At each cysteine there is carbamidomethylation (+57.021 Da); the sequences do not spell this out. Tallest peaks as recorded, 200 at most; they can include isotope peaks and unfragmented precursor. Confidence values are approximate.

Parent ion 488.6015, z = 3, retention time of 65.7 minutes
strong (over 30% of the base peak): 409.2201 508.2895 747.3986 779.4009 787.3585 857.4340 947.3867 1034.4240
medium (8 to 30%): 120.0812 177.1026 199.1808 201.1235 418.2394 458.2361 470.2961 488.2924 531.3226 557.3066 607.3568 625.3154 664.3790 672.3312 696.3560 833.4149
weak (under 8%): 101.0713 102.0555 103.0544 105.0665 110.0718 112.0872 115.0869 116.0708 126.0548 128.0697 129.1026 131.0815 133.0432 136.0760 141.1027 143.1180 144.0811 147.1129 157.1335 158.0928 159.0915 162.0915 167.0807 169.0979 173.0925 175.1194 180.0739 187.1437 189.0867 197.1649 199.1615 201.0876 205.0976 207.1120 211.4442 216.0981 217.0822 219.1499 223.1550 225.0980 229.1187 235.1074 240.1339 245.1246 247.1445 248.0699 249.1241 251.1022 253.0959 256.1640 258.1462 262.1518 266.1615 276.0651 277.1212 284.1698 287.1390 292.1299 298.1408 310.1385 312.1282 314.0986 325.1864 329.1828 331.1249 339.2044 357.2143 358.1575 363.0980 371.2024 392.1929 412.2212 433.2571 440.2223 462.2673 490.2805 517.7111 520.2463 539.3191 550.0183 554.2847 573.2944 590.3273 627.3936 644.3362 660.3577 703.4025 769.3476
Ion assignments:
175.1194,y(1) +R
262.1518,y(2) +S
409.2201,y(3) +F
508.2895,y(4) +V
607.3568,y(5) +V
664.3790,y(6) +G
779.4009,y(7) +D
258.1462,b(2) +KE
357.2143,b(3) +V
470.2961,b(4) +L
857.4340,b(8)
158.0928,y(1)-NH3
245.1246,y(2)-NH3
392.1929,y(3)-NH3
490.2805,y(4)-H2O
590.3273,y(5)-NH3
240.1339,b(2)-H2O
339.2044,b(3)-H2O
539.3191,b(5)-H2O
256.1640,internal GVV
329.1828,internal LSQ
331.1249,internal SQD
101.0713,Q immonium
102.0555,E immonium
112.0872,R-NH3 immonium
120.0812,F immonium
Proposed peptide: KEVLSQDGVVFSR
Confidence: near certain, 99%
Also possible: n/a
Molecular formula: C64H106N18O21; Calculated mass: 1462.7780 Da; Precursor error: +3.2 ppm; Intensity explained: 36%; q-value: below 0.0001; Protein: P-type Ca(2+) transporter (BN1205_025160, B6KJD0); Residues: 731-743; Observed mass: 1462.783 Da; Order not shown by the fragments: K1-E2, S5-Q6
Likely interfering peptide: LIGFSCDDVSSHK (3+, m/z 488.90): y(1) 147.1129, y(2) 284.1698, y(3) 371.2024, y(4) 458.2361, y(5) 557.3066, y(6) 672.3312, y(7) 787.3585, y(8) 947.3867, y(9) 1034.4240

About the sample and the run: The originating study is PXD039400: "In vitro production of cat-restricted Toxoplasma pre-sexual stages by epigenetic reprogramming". Species listed for the study: Homo sapiens and Toxoplasma gondii RH. The sample: strain: RH AP2XII-1 mAID / AP2XI-2 mAID; material: infected human foreskin fibroblast cells; genotype: AP2XII-1 and AP2XI-2 conditional double knockdown (auxin-inducible degron); treatment: indole-3-acetic acid (AP2 depletion); time: 48 h; medium: DMEM with 10% fetal bovine serum. Proteins were cut into peptides with trypsin. Spectra from Q Exactive HF.